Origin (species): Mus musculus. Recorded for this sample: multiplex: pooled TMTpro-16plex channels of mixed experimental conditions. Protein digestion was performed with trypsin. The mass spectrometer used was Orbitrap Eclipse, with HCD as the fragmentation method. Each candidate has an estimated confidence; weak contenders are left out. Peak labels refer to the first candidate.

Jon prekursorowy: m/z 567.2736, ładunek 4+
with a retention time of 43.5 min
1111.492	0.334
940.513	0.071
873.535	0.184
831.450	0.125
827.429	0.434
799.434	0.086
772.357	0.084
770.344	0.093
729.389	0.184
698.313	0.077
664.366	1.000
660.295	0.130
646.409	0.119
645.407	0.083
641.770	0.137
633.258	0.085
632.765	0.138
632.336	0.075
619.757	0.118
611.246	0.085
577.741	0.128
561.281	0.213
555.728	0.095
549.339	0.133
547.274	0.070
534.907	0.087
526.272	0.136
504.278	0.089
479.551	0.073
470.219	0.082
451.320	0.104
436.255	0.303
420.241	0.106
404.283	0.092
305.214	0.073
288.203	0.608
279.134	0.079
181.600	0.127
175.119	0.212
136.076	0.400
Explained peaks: y1 = 175.119 | y2 = 288.203 | y4 = 504.278 | y5 = 632.336 | y6 = 729.389 | b1 = 436.255 | b2 = 549.339 | b3 = 664.366 | b4 = 827.429 | b5 = 940.513 | a4 = 799.434 | immonium Y = 136.076 | whole tag = 305.214
ID: [+304.2071]-MLDYLQGSGETPQTDIR + a calcium ion in place of two protons (+37.947 Da) (site open) (prob. 90%)
Protein's organism: Mus musculus